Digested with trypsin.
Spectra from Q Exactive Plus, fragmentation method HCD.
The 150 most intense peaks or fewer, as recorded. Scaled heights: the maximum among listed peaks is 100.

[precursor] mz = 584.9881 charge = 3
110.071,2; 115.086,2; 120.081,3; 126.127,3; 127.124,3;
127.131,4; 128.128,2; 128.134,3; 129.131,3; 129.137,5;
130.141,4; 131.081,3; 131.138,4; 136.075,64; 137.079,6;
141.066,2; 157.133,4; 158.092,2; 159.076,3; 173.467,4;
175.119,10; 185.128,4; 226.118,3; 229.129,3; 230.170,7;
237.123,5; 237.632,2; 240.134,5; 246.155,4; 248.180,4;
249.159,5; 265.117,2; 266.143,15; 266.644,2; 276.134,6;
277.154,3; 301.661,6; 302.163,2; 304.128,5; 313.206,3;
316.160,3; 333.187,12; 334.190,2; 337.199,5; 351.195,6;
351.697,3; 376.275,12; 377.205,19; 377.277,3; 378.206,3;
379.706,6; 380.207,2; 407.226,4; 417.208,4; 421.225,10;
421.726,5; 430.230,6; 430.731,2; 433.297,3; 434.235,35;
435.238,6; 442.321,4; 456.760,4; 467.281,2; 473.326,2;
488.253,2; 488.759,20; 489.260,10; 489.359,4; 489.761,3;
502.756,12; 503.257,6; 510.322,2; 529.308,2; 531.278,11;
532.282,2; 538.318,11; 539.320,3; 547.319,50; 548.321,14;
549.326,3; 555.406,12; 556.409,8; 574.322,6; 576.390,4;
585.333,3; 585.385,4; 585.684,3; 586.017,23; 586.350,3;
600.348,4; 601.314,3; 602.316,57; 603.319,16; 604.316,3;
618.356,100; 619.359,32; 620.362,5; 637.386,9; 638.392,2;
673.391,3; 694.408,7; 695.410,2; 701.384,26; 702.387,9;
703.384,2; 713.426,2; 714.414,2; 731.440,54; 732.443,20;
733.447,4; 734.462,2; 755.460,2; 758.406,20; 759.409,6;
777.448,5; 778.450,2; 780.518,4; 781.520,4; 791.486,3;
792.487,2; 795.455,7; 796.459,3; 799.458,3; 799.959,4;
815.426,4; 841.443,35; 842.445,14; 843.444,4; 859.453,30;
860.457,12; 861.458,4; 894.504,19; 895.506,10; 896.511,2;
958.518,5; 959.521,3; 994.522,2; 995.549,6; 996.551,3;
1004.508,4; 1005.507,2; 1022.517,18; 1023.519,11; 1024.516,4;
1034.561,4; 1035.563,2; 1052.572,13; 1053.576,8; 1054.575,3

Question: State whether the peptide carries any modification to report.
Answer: Yes, the peptide has a TMT 6/10/11-plex tag on the N-terminus and oxidation on M1.

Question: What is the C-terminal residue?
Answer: Arginine [R].

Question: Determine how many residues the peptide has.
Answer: Residues: 15.

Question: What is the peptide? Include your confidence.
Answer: [+229.1629]-M[+15.9949]PGAVGTYLALTSAR
Match probability: 99%

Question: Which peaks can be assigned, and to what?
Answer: y6 at 618.356 | Imm-Y at 136.075 | b4 at 602.316 | y7 at 731.440 | y5 at 547.319 | y4 at 434.235 | b7-H2O at 841.443 | y6 13C at 619.359 | b7 at 859.453 | b5 at 701.384 | y7 13C at 732.443 | b6 at 758.406 | y8 at 894.504 | b1 at 377.205 | b8 at 1022.517 | b4 13C at 603.319 | b7-H2O 13C at 842.445 | y5 13C at 548.321 | y10 at 1052.572 | b7 13C at 860.457 | y3 at 333.187 | b3 at 531.278 | b8 13C at 1023.519 | b4-CH4SO at 538.318 | y1 at 175.119 | y8 13C at 895.506 | b5 13C at 702.387 | b5-CH4SO at 637.386 | y10 13C at 1053.576 | b7-CH4SO at 795.455 | b6-CH4SO at 694.408 | intact tag at 230.170 | b6 13C at 759.409 | y4 13C at 435.238 | Imm-Y 13C at 137.079 | y9 at 995.549 | a4 at 574.322 | y6 13C2 at 620.362 | b8-CH4SO at 958.518 | int YL-CO at 249.159 | int TY-CO at 237.123 | reporter at 129.137 | y2 at 246.155 | reporter at 130.141 | y10-H2O at 1034.561 | y7 13C2 at 733.447 | int LA at 185.128 | b7-H2O 13C2 at 843.444 | b7 13C2 at 861.458 | b8-H2O at 1004.508 | y4-NH3 at 417.208 | y6-H2O at 600.348 | b8 13C2 at 1024.516 | int LA-CO at 157.133 | reporter at 127.131 | reporter at 131.138 | b4 13C2 at 604.316 | y3-NH3 at 316.160 | y2-NH3 at 229.129 | int PGA at 226.118 | reporter at 126.127 | b1 13C at 378.206 | reporter at 128.134 | b7-CH4SO 13C at 796.459 | y9 13C at 996.551 | reporter at 127.124 | int GT-CO at 131.081 | int YL at 277.154 | a5 at 673.391 | y5 13C2 at 549.326 | b4-CH4SO 13C at 539.320 | int GT at 159.076 | b8-CH4SO 13C at 959.521 | y10 13C2 at 1054.575 | reporter at 129.131 | int TY at 265.117 | y1-NH3 at 158.092 | a8 at 994.522 | b8-H2O 13C at 1005.507 | reporter at 128.128 | y10-H2O 13C at 1035.563 | y5-H2O at 529.308 | b6-CH4SO 13C at 695.410 | y3 13C at 334.190 | b5 13C2 at 703.384 | y7-NH3 at 714.414 | y8 13C2 at 896.511 | b3-CH4SO at 467.281 | y7-H2O at 713.426 | b5-CH4SO 13C at 638.392 | b3 13C at 532.282 | int GT-H2O at 141.066